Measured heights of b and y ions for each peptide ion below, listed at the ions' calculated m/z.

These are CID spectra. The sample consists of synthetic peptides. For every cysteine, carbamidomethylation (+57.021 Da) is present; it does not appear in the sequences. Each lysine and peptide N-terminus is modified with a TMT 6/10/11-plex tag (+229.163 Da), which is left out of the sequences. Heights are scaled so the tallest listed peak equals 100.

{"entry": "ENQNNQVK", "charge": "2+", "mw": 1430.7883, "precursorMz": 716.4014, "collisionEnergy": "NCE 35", "msms": {"359.213": [44, "b1"],"376.276": [100, "y1"],"416.248": [1, "y5^2"],"473.256": [27, "b2"],"475.344": [52, "y2"],"480.277": [3, "y6^2"],"537.299": [3, "y7^2"],"601.314": [32, "b3"],"603.403": [22, "y3"],"829.400": [26, "b5"],"831.489": [40, "y5"],"957.459": [78, "b6"],"959.547": [16, "y6"],"1056.527": [84, "b7"],"1073.590": [55, "y7"]}}

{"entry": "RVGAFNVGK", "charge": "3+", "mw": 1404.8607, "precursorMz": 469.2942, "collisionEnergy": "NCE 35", "msms": {"193.639": [2, "b1^2"],"266.686": [1, "y3^2"],"271.684": [3, "b3^2"],"307.203": [4, "b4^2"],"376.276": [17, "y1"],"380.737": [7, "b5^2"],"386.271": [2, "b1"],"432.761": [3, "y6^2"],"433.297": [100, "y2"],"437.758": [69, "b6^2"],"461.271": [2, "y7^2"],"487.293": [18, "b7^2"],"515.803": [6, "b8^2"],"532.366": [23, "y3"],"542.361": [4, "b3"],"613.398": [3, "b4"],"646.409": [10, "y4"],"760.467": [4, "b5"],"793.477": [1, "y5"],"874.510": [7, "b6"]}}

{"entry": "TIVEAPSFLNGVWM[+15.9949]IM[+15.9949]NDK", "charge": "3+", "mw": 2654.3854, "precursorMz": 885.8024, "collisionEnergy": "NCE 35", "msms": {"331.218": [2, "b1"],"376.276": [53, "y1"],"433.236": [5, "y5^2"],"444.302": [7, "b2"],"491.303": [18, "y2"],"506.754": [16, "y6^2"],"543.370": [14, "b3"],"599.794": [89, "y7^2"],"605.346": [40, "y3"],"649.328": [7, "y8^2"],"672.413": [37, "b4"],"677.838": [25, "y9^2"],"734.860": [19, "y10^2"],"743.450": [100, "b5"],"752.381": [84, "y4"],"791.402": [11, "y11^2"],"840.503": [14, "b6"],"865.465": [96, "y5"],"927.535": [14, "b7"],"956.979": [16, "y14^2"],"992.497": [4, "y15^2"],"1012.500": [54, "y6"],"1074.603": [26, "b8"],"1163.095": [2, "y18^2"],"1187.687": [32, "b9"],"1198.580": [88, "y7"],"1297.648": [7, "y8"],"1301.730": [28, "b10"],"1354.670": [7, "y9"],"1358.752": [7, "b11"],"1457.820": [60, "b12"],"1468.713": [4, "y10"],"1643.899": [7, "b13"]}}

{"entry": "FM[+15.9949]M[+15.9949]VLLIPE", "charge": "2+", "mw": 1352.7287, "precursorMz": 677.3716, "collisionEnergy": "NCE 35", "msms": {"245.113": [59, "y2"],"358.197": [4, "y3"],"770.378": [1, "b4"],"883.462": [4, "b5"],"996.546": [11, "b6"],"1109.630": [100, "b7"]}}

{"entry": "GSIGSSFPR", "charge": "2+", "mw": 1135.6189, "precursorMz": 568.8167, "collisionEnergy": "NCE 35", "msms": {"175.119": [7, "y1"],"272.172": [19, "y2"],"287.192": [9, "b1"],"374.224": [22, "b2"],"419.240": [10, "y3"],"487.308": [20, "b3"],"506.272": [7, "y4"],"544.329": [24, "b4"],"593.304": [7, "y5"],"631.361": [20, "b5"],"650.326": [33, "y6"],"718.393": [66, "b6"],"763.410": [18, "y7"],"850.442": [17, "y8"],"865.462": [100, "b7"],"962.514": [13, "b8"]}}

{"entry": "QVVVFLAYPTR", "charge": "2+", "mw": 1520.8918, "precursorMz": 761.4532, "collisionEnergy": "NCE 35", "msms": {"358.229": [82, "b1"],"373.219": [15, "y3"],"457.297": [72, "b2"],"536.283": [28, "y4"],"556.366": [71, "b3"],"607.320": [24, "y5"],"655.434": [70, "b4"],"720.404": [27, "y6"],"802.502": [64, "b5"],"867.472": [65, "y7"],"915.586": [46, "b6"],"966.541": [81, "y8"],"986.624": [91, "b7"],"1065.609": [100, "y9"],"1149.687": [30, "b8"],"1164.678": [94, "y10"],"1347.787": [6, "b10"]}}

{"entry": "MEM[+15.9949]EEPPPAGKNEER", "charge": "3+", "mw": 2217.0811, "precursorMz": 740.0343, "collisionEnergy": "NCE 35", "msms": {"304.162": [4, "y2"],"481.267": [1, "y6^2"],"490.253": [2, "b2"],"565.312": [4, "y8^2"],"613.838": [8, "y9^2"],"637.289": [2, "b3"],"662.365": [100, "y10^2"],"726.886": [5, "y11^2"],"766.331": [4, "b4"],"791.407": [1, "y12^2"],"895.374": [22, "b5"],"929.446": [1, "y14^2"],"957.971": [9, "b13^2"],"992.427": [1, "b6"],"1022.492": [10, "b14^2"],"1032.564": [8, "y7"],"1129.616": [3, "y8"],"1226.669": [2, "y9"],"1323.722": [2, "y10"]}}

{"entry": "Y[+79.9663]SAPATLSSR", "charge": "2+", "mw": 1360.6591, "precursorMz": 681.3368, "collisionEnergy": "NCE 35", "msms": {"262.151": [10, "y2"],"317.680": [1, "y6^2"],"349.183": [24, "y3"],"366.206": [1, "y7^2"],"401.725": [1, "y8^2"],"445.241": [15, "y9^2"],"462.267": [26, "y4"],"473.200": [24, "b1"],"560.232": [21, "b2"],"563.315": [39, "y5"],"631.269": [100, "b3"],"634.352": [16, "y6"],"728.322": [5, "b4"],"731.405": [93, "y7"],"799.359": [60, "b5"],"802.442": [25, "y8"],"889.474": [48, "y9"],"900.407": [5, "b6"],"1013.491": [9, "b7"],"1100.523": [4, "b8"],"1187.555": [14, "b9"]}}